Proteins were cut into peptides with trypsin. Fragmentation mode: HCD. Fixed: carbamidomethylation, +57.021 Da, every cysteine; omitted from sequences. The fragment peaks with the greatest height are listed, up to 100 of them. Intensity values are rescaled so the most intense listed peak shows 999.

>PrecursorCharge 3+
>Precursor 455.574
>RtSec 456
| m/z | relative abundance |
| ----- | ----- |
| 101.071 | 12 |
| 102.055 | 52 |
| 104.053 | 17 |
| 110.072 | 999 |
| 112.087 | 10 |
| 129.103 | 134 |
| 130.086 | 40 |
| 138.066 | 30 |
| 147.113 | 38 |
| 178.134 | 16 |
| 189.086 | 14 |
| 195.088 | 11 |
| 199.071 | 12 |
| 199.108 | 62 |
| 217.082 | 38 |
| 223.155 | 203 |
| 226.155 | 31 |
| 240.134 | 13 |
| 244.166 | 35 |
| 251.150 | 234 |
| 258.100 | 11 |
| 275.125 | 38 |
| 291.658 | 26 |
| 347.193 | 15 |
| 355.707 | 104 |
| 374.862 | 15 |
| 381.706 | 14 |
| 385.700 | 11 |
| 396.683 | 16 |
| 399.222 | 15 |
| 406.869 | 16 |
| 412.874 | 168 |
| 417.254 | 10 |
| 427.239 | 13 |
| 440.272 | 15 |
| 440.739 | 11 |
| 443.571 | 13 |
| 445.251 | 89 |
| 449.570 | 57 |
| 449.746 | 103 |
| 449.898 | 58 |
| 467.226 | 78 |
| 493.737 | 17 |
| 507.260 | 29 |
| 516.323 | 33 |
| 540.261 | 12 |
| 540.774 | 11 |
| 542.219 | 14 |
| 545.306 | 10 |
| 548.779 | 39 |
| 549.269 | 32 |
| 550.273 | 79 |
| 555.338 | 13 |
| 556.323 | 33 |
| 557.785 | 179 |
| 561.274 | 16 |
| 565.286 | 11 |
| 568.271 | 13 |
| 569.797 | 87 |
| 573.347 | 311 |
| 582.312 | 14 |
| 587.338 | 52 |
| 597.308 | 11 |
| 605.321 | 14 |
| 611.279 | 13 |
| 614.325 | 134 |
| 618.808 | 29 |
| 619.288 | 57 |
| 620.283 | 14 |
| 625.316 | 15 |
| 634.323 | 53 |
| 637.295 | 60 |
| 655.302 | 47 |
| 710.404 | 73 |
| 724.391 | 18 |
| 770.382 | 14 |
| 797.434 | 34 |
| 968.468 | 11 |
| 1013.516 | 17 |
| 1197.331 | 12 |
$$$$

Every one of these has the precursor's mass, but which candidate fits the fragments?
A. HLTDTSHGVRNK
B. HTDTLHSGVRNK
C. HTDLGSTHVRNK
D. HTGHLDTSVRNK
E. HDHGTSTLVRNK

The answer is A, HLTDTSHGVRNK.

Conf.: near certain
Annotation: 110.072 [imm H], 112.087 [imm R-NH3], 129.103 [y1-H2O], 130.086 [y1-NH3], 147.113 [y1], 189.086 [internal TS], 195.088 [internal HG], 199.071 [internal TD-H2O], 217.082 [internal TD], 223.155 [a2], 251.150 [b2], 347.193 [y6-NH3^2], 355.707 [y6^2], 396.683 [b7^2], 399.222 [y7^2], 417.254 [y3], 427.239 [internal GVRN], 440.739 [y8-H2O^2], 449.570 [parent-H2O^3], 449.746 [y8^2], 449.898 [parent-NH3^3], 467.226 [b4], 507.260 [y9^2], 516.323 [y4], 548.779 [y10-H2O^2], 549.269 [y10-NH3^2], 556.323 [y5-NH3], 557.785 [y10^2], 568.271 [b5], 573.347 [y5], 605.321 [y11-H2O^2], 614.325 [y11^2], 637.295 [b6-H2O], 655.302 [b6], 710.404 [y6], 797.434 [y7], 1013.516 [y9]